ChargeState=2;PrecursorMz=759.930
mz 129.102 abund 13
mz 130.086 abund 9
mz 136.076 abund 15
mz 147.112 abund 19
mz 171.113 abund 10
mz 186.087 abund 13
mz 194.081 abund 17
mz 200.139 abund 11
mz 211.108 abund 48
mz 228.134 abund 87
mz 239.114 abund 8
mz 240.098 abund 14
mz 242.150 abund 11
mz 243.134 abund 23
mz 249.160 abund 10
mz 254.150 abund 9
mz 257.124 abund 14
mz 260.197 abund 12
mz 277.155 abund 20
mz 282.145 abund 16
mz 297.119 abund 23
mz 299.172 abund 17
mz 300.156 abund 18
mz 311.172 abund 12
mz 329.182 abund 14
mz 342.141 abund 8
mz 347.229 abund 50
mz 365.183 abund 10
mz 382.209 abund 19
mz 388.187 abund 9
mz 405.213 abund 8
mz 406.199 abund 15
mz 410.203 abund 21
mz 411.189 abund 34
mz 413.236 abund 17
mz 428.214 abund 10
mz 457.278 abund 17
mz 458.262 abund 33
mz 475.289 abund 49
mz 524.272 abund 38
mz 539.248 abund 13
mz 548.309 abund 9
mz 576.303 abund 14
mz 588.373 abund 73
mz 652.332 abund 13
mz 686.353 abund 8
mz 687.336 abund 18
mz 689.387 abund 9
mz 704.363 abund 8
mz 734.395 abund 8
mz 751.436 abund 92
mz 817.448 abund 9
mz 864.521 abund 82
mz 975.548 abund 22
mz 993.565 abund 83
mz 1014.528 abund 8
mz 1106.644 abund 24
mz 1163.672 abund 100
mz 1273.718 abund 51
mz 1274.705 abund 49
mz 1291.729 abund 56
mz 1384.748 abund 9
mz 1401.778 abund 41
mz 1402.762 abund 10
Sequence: VQQGLELYLQSLK
Reliability: 0.99
Mods: none; Backbone bonds with an ion: 11 of 12
Assigned peaks:
| m/z | ion |
|---|---|
| 147.112 | y1+ |
| 260.197 | y2+ |
| 347.229 | y3+ |
| 475.289 | y4+ |
| 588.373 | y5+ |
| 751.436 | y6+ |
| 864.521 | y7+ |
| 993.565 | y8+ |
| 1106.644 | y9+ |
| 1163.672 | y10+ |
| 1291.729 | y11+ |
| 228.134 | b2+ |
| 129.102 | y1-H2O+ |
| 130.086 | y1-NH3+ |
| 457.278 | y4-H2O+ |
| 458.262 | y4-NH3+ |
| 975.548 | y8-H2O+ |
| 1273.718 | y11-H2O+ |
| 1274.705 | y11-NH3+ |
| 1401.778 | y12-H2O+ |
| 1402.762 | y12-NH3+ |
| 211.108 | b2-NH3+ |
| 200.139 | a2+ |
| 171.113 | internal GL |
| 186.087 | internal QG |
| 242.150 | internal LQ |
| 243.134 | internal LE |
| 249.160 | internal LY-CO |
| 257.124 | internal QQ |
| 277.155 | internal LY |
| 282.145 | internal GLE-H2O |
| 299.172 | internal QGL |
| 300.156 | internal GLE |
| 311.172 | internal LQS-H2O |
| 329.182 | internal LQS |
| 388.187 | internal ELY-H2O |
| 405.213 | internal YLQ |
| 406.199 | internal ELY |
| 428.214 | internal QGLE |
| 136.076 | imm Y |

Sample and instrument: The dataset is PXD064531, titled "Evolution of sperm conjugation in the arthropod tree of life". The sample: organism: Cuerna striata; material: spermatostyles (pooled from several males); extract: SDS-PAGE gel slice, in-gel tryptic digest; fraction: gel slice 3. Proteins were proteolysed with trypsin. Mass spectrometer used: Orbitrap Fusion Lumos.